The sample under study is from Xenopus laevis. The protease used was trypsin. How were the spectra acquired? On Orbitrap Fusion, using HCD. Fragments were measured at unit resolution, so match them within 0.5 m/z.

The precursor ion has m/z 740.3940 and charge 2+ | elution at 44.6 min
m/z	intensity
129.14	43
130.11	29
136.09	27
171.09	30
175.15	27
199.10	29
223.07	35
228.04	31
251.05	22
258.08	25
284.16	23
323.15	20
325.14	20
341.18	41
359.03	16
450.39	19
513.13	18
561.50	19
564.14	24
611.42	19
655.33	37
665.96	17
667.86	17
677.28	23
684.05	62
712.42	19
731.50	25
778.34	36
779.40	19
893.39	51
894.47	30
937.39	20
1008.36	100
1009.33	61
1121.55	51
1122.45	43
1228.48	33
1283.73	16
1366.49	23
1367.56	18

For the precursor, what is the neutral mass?
Taking the proton mass 1.00728 off the m/z and then multiplying by 2 gives 1478.773 Da.

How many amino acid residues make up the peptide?
The peptide is 13 residues long.

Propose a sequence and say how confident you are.
1. IGSTIDDTINKFR: 99%

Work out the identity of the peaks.
mz,ion
171.09,b(2)
175.15,y(1)
258.08,b(3)
341.18,b(4)-H2O
359.03,b(4)
450.39,y(3)
561.50,y(9)++
564.14,y(4)
655.33,y(11)++
677.28,y(5)
684.05,y(12)++
731.50,prec-H2O++
778.34,y(6)
779.40,y(6) iso1
893.39,y(7)
894.47,y(7) iso1
1008.36,y(8)
1009.33,y(8) iso1
1121.55,y(9)
1122.45,y(9) iso1
1366.49,y(12)
1367.56,y(12) iso1

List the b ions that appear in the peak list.
b2, b3 and b4.